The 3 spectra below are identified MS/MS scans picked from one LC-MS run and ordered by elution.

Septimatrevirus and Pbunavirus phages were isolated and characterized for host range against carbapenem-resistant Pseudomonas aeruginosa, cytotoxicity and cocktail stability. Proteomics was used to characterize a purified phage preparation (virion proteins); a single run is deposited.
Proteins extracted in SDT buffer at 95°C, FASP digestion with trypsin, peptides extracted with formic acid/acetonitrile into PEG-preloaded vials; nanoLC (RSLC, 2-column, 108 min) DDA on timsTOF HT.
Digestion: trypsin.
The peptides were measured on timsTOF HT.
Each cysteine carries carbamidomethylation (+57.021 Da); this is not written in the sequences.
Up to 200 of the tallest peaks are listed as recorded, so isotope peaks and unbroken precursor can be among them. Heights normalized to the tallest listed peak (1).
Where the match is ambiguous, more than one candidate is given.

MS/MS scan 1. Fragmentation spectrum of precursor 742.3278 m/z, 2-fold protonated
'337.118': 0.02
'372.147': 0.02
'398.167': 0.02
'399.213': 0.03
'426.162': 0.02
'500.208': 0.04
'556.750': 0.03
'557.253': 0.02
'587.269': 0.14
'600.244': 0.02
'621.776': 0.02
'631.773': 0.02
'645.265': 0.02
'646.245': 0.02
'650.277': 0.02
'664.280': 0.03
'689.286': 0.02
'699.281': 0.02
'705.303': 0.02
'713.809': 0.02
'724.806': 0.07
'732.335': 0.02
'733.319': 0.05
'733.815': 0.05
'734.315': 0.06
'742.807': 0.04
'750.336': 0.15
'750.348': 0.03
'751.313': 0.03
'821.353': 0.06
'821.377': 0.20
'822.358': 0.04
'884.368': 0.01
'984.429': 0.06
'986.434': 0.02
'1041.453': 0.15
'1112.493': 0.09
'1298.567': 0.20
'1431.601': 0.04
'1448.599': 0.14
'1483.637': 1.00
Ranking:
1) GQGEAGYAYGMSHR (0.99)
Precursor mass error: +6.8 ppm
Annotated peaks: 372.15 = b4, 398.17 = int YAY, 399.21 = y3, 426.16 = b5-NH3, 500.21 = b6, 556.75 = y10++, 557.25 = y10++ isotope, 587.27 = y5, 645.27 = b7-H2O, 646.25 = b7-NH3, 705.30 = y13-NH3++, 713.81 = y13++, 732.34 = y6-H2O, 733.32 = prec-H2O++, 733.82 = prec-NH3++, 734.32 = b8, 750.34 = y6, 821.38 = y7, 984.43 = y8, 1041.45 = y9, 1112.49 = y10, 1298.57 = y12, 1483.64 = prec

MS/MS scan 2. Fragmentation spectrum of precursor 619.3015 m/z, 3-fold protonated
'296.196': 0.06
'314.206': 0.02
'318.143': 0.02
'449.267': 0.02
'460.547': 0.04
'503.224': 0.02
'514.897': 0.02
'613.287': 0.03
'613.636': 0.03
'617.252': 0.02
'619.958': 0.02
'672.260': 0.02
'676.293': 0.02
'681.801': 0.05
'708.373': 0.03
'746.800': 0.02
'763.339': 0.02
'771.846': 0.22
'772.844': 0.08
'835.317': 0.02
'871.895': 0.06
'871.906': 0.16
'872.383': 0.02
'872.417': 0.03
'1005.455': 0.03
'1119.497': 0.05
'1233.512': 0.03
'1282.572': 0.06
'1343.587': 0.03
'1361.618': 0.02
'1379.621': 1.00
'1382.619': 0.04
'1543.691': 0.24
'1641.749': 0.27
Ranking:
1) LTVYPYGGHCGNLNYK (0.99)
Precursor mass error: +5.6 ppm
Annotated peaks: 296.20 = b3-H2O, 314.21 = b3, 318.14 = int PYG, 503.22 = y8++, 514.90 = y13+++, 613.29 = prec-H2O+++, 613.64 = prec-NH3+++, 672.26 = int PYGGHC, 681.80 = y12-NH3++, 708.37 = y6, 763.34 = y13-NH3++, 771.85 = y13++, 871.91 = y15++, 1005.46 = y8, 1119.50 = y10, 1282.57 = y11, 1379.62 = y12, 1641.75 = y14

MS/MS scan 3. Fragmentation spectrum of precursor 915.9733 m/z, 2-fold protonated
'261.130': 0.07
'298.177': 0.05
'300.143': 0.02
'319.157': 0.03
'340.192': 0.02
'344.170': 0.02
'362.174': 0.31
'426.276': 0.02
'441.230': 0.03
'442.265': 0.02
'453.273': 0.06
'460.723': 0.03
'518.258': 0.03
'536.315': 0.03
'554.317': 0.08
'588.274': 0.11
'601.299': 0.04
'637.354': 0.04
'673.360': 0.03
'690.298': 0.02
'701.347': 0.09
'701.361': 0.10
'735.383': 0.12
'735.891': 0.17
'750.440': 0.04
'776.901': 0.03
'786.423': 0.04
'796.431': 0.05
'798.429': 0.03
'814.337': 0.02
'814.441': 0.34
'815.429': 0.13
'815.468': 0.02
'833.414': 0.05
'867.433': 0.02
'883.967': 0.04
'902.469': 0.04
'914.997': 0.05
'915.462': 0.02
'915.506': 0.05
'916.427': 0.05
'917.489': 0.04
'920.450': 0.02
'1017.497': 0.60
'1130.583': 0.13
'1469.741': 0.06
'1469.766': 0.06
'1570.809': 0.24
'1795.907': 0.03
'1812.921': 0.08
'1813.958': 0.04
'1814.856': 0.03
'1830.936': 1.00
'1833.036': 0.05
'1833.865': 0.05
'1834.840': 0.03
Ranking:
1) M[Oxidation]ITPELIPSPFAAQGDK (0.99)
Precursor mass error: +4.8 ppm
Annotated peaks: 261.13 = b2, 298.18 = b3-CH4SO, 319.16 = y3, 344.17 = b3-H2O, 362.17 = b3, 453.27 = int PELI, 460.72 = y9++, 518.26 = y5, 588.27 = b5, 637.35 = b6-CH4SO, 673.36 = a6, 701.36 = b6, 735.38 = y14++, 735.89 = y14++ isotope, 750.44 = b7-CH4SO, 776.90 = y15-H2O++, 796.43 = b7-H2O, 814.44 = b7, 833.41 = y8, 883.97 = prec-CH4SO++, 920.45 = y9, 1017.50 = y10, 1130.58 = y11, 1469.77 = y14, 1570.81 = y15, 1830.94 = prec